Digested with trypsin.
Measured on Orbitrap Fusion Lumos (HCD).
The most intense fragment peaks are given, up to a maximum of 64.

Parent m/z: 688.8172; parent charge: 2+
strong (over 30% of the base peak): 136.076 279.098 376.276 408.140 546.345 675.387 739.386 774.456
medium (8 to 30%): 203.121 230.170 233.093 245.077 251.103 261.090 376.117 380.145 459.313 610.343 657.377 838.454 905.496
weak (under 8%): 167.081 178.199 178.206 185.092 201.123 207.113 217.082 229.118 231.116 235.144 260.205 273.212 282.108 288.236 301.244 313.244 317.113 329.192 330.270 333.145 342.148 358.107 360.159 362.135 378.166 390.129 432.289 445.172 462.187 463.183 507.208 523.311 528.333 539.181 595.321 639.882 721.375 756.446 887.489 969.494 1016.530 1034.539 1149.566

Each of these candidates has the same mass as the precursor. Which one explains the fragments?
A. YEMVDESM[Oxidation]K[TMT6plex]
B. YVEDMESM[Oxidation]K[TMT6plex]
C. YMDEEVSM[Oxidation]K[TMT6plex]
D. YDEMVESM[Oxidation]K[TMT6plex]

Candidate D, YDEMVESM[Oxidation]K[TMT6plex]. The b and y ions that match come to 4 for A, 5 for B, 5 for C and 9 for D.

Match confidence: confident, 99%
Fragment ions: y1 = 376.28, y2 = 523.31, y3 = 610.34, y4 = 739.39, y5 = 838.45, y6 = 969.49, b2 = 279.10, b3 = 408.14, b4 = 539.18, y2-CH4SO = 459.31, y3-CH4SO = 546.35, y4-CH4SO = 675.39, y4-H2O = 721.38, y5-CH4SO = 774.46, y6-CH4SO = 905.50, y7-CH4SO = 1034.54, y8-CH4SO = 1149.57, b2-H2O = 261.09, b3-H2O = 390.13, a2 = 251.10, a3 = 380.15, internal VE-CO = 201.12, internal MV-CO = 203.12, internal ES = 217.08, internal VE = 229.12, internal MV = 231.12, internal DE = 245.08, internal EMV-H2O = 342.15, internal DEM-H2O = 358.11, internal EMV = 360.16, internal DEM = 376.12, internal VESM[Oxidation] = 463.18, Imm-Y = 136.08, tag ion = 230.17